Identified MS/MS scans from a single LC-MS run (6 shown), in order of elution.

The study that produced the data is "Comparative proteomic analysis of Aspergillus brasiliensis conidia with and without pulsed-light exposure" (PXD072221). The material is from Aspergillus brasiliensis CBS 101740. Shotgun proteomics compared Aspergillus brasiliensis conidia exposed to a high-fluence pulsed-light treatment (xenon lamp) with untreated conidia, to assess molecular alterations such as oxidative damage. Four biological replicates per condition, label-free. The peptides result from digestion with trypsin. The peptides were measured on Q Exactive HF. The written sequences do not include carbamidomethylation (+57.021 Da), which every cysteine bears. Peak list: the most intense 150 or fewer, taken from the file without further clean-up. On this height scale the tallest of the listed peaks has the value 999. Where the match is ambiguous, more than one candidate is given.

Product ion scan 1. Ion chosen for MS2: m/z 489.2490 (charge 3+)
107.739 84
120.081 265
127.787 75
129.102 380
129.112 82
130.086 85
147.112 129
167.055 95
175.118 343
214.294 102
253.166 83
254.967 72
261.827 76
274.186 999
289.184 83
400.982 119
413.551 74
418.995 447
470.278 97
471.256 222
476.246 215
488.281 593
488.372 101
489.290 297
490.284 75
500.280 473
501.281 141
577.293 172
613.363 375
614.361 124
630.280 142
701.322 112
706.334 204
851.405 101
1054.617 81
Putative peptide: LRTEIM[Oxidation]ETSDVR
Match confidence: near certain, 99%
Other candidates: none
Modified residues: oxidation on M6
Elemental formula: C59H104N18O23S
Calculated mass: 1464.7242 Da
Matched intensity: 45%
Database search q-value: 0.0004
Annotated peaks:
m/z 129.112: Imm-R
m/z 175.118: y1
m/z 253.166: b2-NH3
m/z 274.186: y2
m/z 476.246: y4
m/z 500.280: b4
m/z 501.281: b4 iso1
m/z 577.293: y5
m/z 613.363: b5
m/z 614.361: b5 iso1
m/z 706.334: y6

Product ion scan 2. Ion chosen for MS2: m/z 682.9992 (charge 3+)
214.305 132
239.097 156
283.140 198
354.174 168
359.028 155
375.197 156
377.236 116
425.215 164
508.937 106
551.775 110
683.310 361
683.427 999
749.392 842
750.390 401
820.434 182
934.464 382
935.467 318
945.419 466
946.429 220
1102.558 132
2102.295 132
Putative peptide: KAQEASSQDPANAPNIYSR
Match confidence: very likely, 90%
Other candidates: none
Modified residues: none
Elemental formula: C85H135N27O32
Calculated mass: 2045.9766 Da
Matched intensity: 63%
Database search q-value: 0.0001
Annotated peaks:
m/z 283.140: internal PAN
m/z 354.174: internal PANA
m/z 375.197: y6++
m/z 425.215: y3
m/z 551.775: y10++
m/z 749.392: y6
m/z 750.390: y6 iso1
m/z 820.434: y7
m/z 934.464: y8
m/z 935.467: y8 iso1
m/z 945.419: b9
m/z 946.429: b9 iso1
m/z 1102.558: y10

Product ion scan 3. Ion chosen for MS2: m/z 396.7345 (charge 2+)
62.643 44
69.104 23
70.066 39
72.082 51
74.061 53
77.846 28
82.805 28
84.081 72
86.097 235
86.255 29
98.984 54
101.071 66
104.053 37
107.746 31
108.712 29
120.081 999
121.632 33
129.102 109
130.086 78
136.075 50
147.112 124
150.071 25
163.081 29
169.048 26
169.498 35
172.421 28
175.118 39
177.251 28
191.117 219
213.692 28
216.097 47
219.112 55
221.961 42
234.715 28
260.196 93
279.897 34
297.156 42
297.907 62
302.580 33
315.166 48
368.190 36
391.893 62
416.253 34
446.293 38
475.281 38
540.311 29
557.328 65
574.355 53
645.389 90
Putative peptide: FAQSVIK
Match confidence: near certain, 98%
Other candidates: none
Modified residues: none
Elemental formula: C37H61N9O10
Calculated mass: 791.4541 Da
Matched intensity: 69%
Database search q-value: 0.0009
Annotated peaks:
m/z 72.082: Imm-V
m/z 84.081: Imm-K-NH3
m/z 86.097: Imm-L/I
m/z 101.071: Imm-Q
m/z 120.081: Imm-F
m/z 129.102: y1-H2O
m/z 130.086: y1-NH3
m/z 147.112: y1
m/z 191.117: a2
m/z 216.097: internal QS
m/z 219.112: b2
m/z 260.196: y2
m/z 297.156: internal QSV-H2O
m/z 315.166: internal QSV
m/z 446.293: y4
m/z 557.328: y5-NH3
m/z 574.355: y5
m/z 645.389: y6

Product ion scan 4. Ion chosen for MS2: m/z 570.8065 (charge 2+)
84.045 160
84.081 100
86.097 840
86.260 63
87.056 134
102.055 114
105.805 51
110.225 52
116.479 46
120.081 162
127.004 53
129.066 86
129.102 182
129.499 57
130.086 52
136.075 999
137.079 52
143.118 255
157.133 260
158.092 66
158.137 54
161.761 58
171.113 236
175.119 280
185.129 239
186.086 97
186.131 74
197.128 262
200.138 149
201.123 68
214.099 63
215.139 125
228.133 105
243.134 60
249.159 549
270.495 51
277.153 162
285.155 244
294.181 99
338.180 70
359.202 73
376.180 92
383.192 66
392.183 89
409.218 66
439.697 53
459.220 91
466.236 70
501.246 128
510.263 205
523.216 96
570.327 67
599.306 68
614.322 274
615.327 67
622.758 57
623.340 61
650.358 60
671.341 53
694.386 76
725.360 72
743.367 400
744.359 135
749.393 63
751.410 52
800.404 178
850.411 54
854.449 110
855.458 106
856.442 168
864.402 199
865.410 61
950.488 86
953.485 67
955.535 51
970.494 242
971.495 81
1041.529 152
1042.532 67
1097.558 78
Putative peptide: VANLEIYYR
Match confidence: near certain, 99%
Other candidates: none
Modified residues: none
Elemental formula: C53H81N13O15
Calculated mass: 1139.5975 Da
Matched intensity: 60%
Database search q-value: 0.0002
Annotated peaks:
m/z 84.045: Imm-E-H2O
m/z 86.097: Imm-L/I
m/z 87.056: Imm-N
m/z 102.055: Imm-E
m/z 136.075: Imm-Y
m/z 137.079: Imm-Y iso1
m/z 143.118: a2
m/z 158.092: y1-NH3
m/z 171.113: b2
m/z 175.119: y1
m/z 186.086: internal AN
m/z 200.138: internal NL-CO
m/z 215.139: internal LE-CO
m/z 228.133: internal NL
m/z 243.134: internal LE
m/z 249.159: internal IY-CO
m/z 277.153: internal IY
m/z 285.155: b3
m/z 338.180: y2
m/z 501.246: y3
m/z 510.263: b5-NH3
m/z 614.322: y4
m/z 615.327: y4 iso1
m/z 623.340: b6-NH3
m/z 725.360: y5-H2O
m/z 743.367: y5
m/z 856.442: y6
m/z 953.485: y7-NH3
m/z 970.494: y7
m/z 971.495: y7 iso1
m/z 1041.529: y8
m/z 1042.532: y8 iso1

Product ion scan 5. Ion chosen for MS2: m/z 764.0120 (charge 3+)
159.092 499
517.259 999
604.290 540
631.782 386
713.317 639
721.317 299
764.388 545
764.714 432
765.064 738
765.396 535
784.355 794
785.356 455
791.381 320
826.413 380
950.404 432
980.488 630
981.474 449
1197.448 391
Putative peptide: ALFDHEAPVLSCCWSPDGTK
Match confidence: very likely, 90%
Other candidates: none
Modified residues: only the fixed ones
Elemental formula: C100H148N26O32S2
Calculated mass: 2289.0194 Da
Matched intensity: 57%
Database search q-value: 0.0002
Annotated peaks:
m/z 159.092: Imm-W
m/z 517.259: y5
m/z 604.290: y6
m/z 713.317: b6
m/z 784.355: b7
m/z 785.356: b7 iso1
m/z 950.404: y8
m/z 980.488: b9
m/z 1197.448: y10

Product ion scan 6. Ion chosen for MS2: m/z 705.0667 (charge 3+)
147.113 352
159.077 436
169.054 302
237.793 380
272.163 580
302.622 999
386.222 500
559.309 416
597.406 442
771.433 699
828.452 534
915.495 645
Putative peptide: SALSSLITGILAASGPGTAGLQK
Match confidence: very likely, 90%
Other candidates: none
Modified residues: none
Elemental formula: C92H161N25O31
Calculated mass: 2112.1790 Da
Matched intensity: 66%
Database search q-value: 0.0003
Annotated peaks:
m/z 147.113: y1
m/z 159.077: b2
m/z 272.163: b3
m/z 386.222: y8++
m/z 559.309: b6
m/z 771.433: y8
m/z 828.452: y9
m/z 915.495: y10